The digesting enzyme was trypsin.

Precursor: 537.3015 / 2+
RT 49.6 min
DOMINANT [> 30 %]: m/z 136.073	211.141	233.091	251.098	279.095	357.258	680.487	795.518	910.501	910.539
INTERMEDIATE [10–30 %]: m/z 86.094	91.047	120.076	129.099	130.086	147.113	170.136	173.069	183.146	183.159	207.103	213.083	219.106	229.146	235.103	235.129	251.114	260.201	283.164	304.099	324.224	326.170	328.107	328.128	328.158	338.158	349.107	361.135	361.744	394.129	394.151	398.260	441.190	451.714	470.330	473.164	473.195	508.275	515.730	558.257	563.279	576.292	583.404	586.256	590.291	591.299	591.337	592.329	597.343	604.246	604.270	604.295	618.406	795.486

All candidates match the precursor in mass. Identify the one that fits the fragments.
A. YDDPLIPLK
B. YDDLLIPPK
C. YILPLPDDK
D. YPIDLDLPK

A, i.e. YDDPLIPLK. In terms of matched b and y ions, the counts are 9 for A, 6 for B, 2 for C and 2 for D.

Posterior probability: 99%
Peak assignments: 86.094 Imm-L/I, 130.086 y1-NH3, 147.113 y1, 251.098 a2, 260.201 y2, 279.095 b2, 357.258 y3, 394.129 b3, 398.260 y7 2+, 470.330 y4, 473.164 b4-H2O, 586.256 b5-H2O, 604.270 b5, 680.487 y6, 795.486 y7, 910.539 y8